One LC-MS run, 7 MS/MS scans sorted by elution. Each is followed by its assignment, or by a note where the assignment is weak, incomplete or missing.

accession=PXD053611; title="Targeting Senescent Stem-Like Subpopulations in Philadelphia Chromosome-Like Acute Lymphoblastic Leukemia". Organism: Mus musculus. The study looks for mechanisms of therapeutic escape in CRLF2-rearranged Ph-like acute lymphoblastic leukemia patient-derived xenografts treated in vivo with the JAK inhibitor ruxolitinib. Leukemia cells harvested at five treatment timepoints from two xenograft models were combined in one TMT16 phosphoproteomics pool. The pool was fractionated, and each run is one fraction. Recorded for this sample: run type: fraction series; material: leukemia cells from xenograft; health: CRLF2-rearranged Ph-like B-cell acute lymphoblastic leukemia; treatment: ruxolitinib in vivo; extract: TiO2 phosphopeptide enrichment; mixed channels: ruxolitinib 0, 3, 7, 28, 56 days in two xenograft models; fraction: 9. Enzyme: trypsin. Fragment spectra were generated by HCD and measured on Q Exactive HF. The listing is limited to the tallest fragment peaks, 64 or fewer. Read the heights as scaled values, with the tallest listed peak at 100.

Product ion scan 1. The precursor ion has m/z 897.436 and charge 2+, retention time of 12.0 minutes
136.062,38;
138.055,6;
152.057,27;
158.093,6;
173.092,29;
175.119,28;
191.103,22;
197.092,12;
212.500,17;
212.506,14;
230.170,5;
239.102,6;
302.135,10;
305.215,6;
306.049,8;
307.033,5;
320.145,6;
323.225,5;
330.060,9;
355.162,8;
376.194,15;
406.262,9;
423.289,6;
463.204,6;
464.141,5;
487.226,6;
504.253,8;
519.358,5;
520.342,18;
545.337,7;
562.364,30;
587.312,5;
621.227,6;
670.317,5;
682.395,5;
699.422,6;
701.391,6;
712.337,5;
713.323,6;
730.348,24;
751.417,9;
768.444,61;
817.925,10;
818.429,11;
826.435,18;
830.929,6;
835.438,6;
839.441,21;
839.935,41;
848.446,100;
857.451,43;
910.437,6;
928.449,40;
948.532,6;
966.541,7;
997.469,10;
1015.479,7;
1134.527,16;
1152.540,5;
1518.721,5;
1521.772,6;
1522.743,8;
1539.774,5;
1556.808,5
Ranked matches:
1. (+304.21)-TRHSPT(+79.97)PQ(+0.98)QSNR	moderate, 75%
Peak assignments: 848.446 (prec-H3PO4++); 768.444 (b4-H2O); 562.364 (b2); 175.119 (y1); 730.348 (y6); 1134.527 (y10-H3PO4); 376.194 (y3); 997.469 (y9-H3PO4); 406.262 (b1); 504.253 (y4); 355.162 (int. PQ(+0.98)Q); 545.337 (b2-NH3); 966.541 (b6-H3PO4); 305.215 (tag ion); 1521.772 (b11-H3PO4); 487.226 (y4-NH3); 910.437 (y8-H3PO4); 158.093 (y1-NH3); 713.323 (y6-NH3); 699.422 (b3); 682.395 (b3-NH3); 712.337 (y6-H2O)

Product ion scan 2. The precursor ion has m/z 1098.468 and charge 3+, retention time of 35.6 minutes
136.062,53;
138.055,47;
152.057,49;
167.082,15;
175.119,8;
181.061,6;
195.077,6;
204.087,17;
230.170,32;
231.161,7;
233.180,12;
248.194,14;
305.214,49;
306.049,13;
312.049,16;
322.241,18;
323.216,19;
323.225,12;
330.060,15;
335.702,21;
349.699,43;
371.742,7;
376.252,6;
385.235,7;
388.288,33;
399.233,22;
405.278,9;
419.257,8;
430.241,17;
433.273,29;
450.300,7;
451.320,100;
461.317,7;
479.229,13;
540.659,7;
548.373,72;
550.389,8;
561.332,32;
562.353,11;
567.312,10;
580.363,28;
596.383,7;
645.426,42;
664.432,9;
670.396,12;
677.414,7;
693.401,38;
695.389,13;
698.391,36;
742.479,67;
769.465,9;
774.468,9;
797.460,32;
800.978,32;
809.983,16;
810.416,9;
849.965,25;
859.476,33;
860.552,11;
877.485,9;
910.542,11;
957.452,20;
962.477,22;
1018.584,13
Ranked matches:
1. (+304.21)-QQHVIS(+79.97)T(+79.97)EEGDMMETNSTDDEK(+304.21) via the M+1 peak	very low, 20%
2. (+304.21)-QQHVISTEEGDMMETNS(+79.97)T(+79.97)DDEK(+304.21) via the M+1 peak	very low, 15%
3. (+304.21)-QQHVISTEEGDMMET(+79.97)NST(+79.97)DDEK(+304.21) via the M+1 peak	very low, 10%
4. (+304.21)-QQHVIS(+79.97)TEEGDMMETNST(+79.97)DDEK(+304.21) via the M+1 peak	very low, 10%
Positional isomers that this scan does not fully resolve.
Peak assignments for the leading candidate: 451.320 (y1); 305.214 (tag ion); 349.699 (b3++); 698.391 (b3); 797.460 (b4); 561.332 (b2); 433.273 (b1); 580.363 (y2); 399.233 (b4++); 695.389 (y3); 670.396 (a3); 910.542 (b5); 562.353 (y2-H2O); 810.416 (y4); 405.278 (a1); 769.465 (a4)

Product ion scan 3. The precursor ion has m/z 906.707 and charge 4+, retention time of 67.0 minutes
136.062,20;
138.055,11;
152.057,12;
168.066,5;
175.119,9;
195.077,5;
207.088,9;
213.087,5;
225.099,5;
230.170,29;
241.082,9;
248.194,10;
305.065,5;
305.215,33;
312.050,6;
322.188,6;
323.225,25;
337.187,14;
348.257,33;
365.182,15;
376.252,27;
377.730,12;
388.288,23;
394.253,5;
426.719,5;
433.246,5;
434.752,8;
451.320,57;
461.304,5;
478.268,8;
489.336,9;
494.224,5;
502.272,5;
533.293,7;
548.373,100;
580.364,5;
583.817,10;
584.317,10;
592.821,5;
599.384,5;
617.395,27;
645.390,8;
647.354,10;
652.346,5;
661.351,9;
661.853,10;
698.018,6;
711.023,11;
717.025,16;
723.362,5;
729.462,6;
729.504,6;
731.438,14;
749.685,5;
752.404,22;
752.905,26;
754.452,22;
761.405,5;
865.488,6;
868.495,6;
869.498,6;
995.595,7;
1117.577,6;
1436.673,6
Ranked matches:
1. [+304.2071]-AIQNHSQTHLS[+79.9663]PTTC[+58.0055]QGIAVLQHS[+79.9663]PK[+304.2071] via the M+1 peak	low, 55%
2. [+304.2071]-AIQNHS[+79.9663]QTHLSPTTC[+58.0055]QGIAVLQHS[+79.9663]PK[+304.2071] via the M+1 peak	very low, 15%
3. [+304.2071]-AIQNHSQT[+79.9663]HLSPTTC[+58.0055]QGIAVLQHS[+79.9663]PK[+304.2071] via the M+1 peak	very low, 10%
Positional isomers that this scan does not fully resolve.
Peak assignments for the leading candidate: 548.373 (y2); 451.320 (y1); 348.257 (a1); 305.215 (tag ion); 376.252 (b1); 617.395 (b3); 752.905 (b11-H3PO4++ isotope); 752.404 (b11-H3PO4++); 754.452 (y4-H3PO4); 731.438 (b4); 377.730 (y4-H3PO4++); 584.317 (b8-H2O++ isotope); 583.817 (b8-H2O++); 661.853 (b9++ isotope); 661.351 (b9++); 489.336 (b2); 207.088 (int. HS-H2O); 478.268 (b6++); 434.752 (b5++); 995.595 (y6-H3PO4); 533.293 (b7-H2O++); 869.498 (b5 isotope); 868.495 (b5); 592.821 (b8++); 749.685 (b17+++); 305.065 (int. HS[+79.9663]); 426.719 (y4++); 652.346 (b9-H2O++); 599.384 (b3-H2O); 225.099 (int. HS)

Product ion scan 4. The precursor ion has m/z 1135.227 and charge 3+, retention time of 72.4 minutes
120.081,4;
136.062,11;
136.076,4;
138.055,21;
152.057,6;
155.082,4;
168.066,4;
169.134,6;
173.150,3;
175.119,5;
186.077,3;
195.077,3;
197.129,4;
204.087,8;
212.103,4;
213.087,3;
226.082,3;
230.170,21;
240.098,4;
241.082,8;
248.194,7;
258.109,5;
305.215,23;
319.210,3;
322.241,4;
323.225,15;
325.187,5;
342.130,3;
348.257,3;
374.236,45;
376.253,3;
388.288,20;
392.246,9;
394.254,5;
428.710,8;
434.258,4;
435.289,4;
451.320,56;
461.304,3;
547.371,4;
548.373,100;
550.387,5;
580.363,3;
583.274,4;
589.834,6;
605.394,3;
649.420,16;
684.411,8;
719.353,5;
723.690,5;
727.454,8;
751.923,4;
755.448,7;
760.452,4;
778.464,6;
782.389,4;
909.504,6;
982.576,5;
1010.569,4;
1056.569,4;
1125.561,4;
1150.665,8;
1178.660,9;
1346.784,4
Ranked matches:
1. (+304.21)-S(+79.97)PGRAPGTPAPVQEENDSTAFMETPK(+304.21) via the M+1 peak	moderate, 75%
2. (+304.21)-SPGRAPGT(+79.97)PAPVQEENDSTAFMETPK(+304.21) via the M+1 peak	very low, 15%
Positional isomers that this scan does not fully resolve.
Peak assignments for the leading candidate: 548.373 (y2); 451.320 (y1); 305.215 (tag ion); 649.420 (y3); 1178.660 (b10-H3PO4); 684.411 (b4-H3PO4); 755.448 (b5-H3PO4); 778.464 (y4); 909.504 (y5); 589.834 (b10-H3PO4++); 169.134 (int. PV-CO); 325.187 (int. PVQ); 258.109 (int. QE); 1056.569 (y6); 760.452 (y4-H2O); 1010.569 (b8-H3PO4); 240.098 (int. QE-H2O); 155.082 (int. PG); 782.389 (b4); 583.274 (int. PVQEE); 197.129 (int. PV); 120.081 (Imm-F); 751.923 (b13-H3PO4++)

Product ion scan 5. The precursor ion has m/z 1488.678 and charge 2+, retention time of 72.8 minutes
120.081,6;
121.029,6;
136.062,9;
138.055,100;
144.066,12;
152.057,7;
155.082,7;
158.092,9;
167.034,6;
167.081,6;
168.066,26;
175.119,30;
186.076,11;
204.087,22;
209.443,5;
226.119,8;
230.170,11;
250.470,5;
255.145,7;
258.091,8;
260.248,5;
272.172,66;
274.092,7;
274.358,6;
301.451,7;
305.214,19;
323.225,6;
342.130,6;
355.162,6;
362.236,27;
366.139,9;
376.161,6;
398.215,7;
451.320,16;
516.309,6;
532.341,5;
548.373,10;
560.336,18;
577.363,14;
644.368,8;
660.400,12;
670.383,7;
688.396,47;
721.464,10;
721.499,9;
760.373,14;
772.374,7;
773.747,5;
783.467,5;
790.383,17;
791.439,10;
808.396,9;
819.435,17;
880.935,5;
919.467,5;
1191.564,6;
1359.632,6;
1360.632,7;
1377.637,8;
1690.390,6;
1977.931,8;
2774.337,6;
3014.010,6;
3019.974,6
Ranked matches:
1. [+304.2071]-GPTQMPC[+58.0055]NSLQPEQVDSFQSS[+79.9663]PR via the M+1 peak	moderate, 70%
2. [+304.2071]-GPTQMPC[+58.0055]NS[+79.9663]LQPEQVDSFQSSPR via the M+1 peak	very low, 10%
3. [+304.2071]-GPTQMPC[+58.0055]NSLQPEQVDSFQS[+79.9663]SPR via the M+1 peak	very low, 5%
Positional isomers that this scan does not fully resolve.
Peak assignments for the leading candidate: 272.172 (y2); 688.396 (b4); 175.119 (y1); 362.236 (b1); 305.214 (tag ion); 560.336 (b3); 819.435 (b5); 790.383 (y7-H3PO4); 660.400 (a4); 791.439 (a5); 158.092 (y1-NH3); 255.145 (y2-NH3); 670.383 (b4-H2O); 120.081 (Imm-F); 355.162 (int. QPE); 532.341 (a3)

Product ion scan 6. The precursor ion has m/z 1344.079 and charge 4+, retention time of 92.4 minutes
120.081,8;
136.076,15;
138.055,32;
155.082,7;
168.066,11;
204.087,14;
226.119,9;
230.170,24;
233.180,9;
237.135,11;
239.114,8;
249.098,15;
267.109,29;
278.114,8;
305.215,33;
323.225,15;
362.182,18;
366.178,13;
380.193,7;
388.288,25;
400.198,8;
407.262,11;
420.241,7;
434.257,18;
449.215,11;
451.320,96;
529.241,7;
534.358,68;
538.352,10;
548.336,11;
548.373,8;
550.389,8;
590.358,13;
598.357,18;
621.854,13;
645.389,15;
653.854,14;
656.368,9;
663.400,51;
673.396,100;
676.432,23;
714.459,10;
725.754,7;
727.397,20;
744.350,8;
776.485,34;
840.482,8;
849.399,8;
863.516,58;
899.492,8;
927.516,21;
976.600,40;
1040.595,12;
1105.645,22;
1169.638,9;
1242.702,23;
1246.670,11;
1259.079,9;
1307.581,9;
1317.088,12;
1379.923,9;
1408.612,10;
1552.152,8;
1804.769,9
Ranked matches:
1. (+304.21)-ERT(+79.97)PESEEENVEWETNRDDS(+79.97)DNGDINYDYVHELSLEM(+15.99)K(+304.21) via the M+2 peak	low, 40%
2. (+304.21)-ERT(+79.97)PESEEENVEWETNRDDSDNGDINY(+79.97)DYVHELSLEM(+15.99)K(+304.21) via the M+2 peak	very low, 15%
3. (+304.21)-ERT(+79.97)PESEEENVEWETNRDDSDNGDINYDY(+79.97)VHELSLEM(+15.99)K(+304.21) via the M+2 peak	very low, 10%
4. (+304.21)-ERT(+79.97)PESEEENVEWET(+79.97)NRDDSDNGDINYDYVHELSLEM(+15.99)K(+304.21) via the M+2 peak	very low, 5%
Positional isomers that this scan does not fully resolve.
Peak assignments for the leading candidate: 673.396 (b3-H3PO4); 451.320 (y1); 534.358 (y2-CH4SO); 863.516 (y5-CH4SO); 663.400 (y3-CH4SO); 976.600 (y6-CH4SO); 776.485 (y4-CH4SO); 305.215 (tag ion); 1242.702 (y8-CH4SO); 1105.645 (y7-CH4SO); 927.516 (y5); 727.397 (y3); 362.182 (int. HEL-H2O); 434.257 (b1); 598.357 (y2); 136.076 (Imm-Y); 653.854 (y8++); 621.854 (y8-CH4SO++); 366.178 (int. VHE); 590.358 (b2); 1040.595 (y6); 1169.638 (y7); 1259.079 (b18-H3PO4++); 744.350 (b10-H3PO4++); 899.492 (b5-H3PO4); 840.482 (y4); 400.198 (int. YVH); 529.241 (int. NVEW); 380.193 (int. HEL)

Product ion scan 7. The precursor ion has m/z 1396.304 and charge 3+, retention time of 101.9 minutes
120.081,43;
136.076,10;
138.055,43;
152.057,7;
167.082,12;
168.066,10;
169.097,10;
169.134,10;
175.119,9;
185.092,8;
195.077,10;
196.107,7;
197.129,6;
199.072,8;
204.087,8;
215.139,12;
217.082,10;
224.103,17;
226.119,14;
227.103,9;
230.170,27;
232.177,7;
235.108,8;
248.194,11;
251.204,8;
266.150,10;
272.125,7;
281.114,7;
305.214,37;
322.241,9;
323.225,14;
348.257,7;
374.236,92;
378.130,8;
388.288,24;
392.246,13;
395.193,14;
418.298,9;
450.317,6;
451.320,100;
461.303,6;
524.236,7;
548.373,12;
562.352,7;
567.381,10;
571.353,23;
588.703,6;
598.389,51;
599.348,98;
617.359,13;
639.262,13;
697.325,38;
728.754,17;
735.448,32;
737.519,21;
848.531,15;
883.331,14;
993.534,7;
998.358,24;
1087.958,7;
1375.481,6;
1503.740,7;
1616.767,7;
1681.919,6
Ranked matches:
1. [+304.2071]-S[+79.9663]PQPPAEEDEDDFDDTLVAIDTYNC[+58.0055]DLHFK[+304.2071] via the M+1 peak	low, 60%
Peak assignments: 451.320 (y1); 599.348 (b3-H3PO4); 598.389 (y2); 120.081 (Imm-F); 697.325 (b3); 305.214 (tag ion); 735.448 (y3); 848.531 (y4); 395.193 (int. PPAE); 639.262 (int. PPAEED); 266.150 (int. PPA); 136.076 (Imm-Y); 378.130 (int. DDF); 524.236 (int. PPAEE); 993.534 (b7-H3PO4)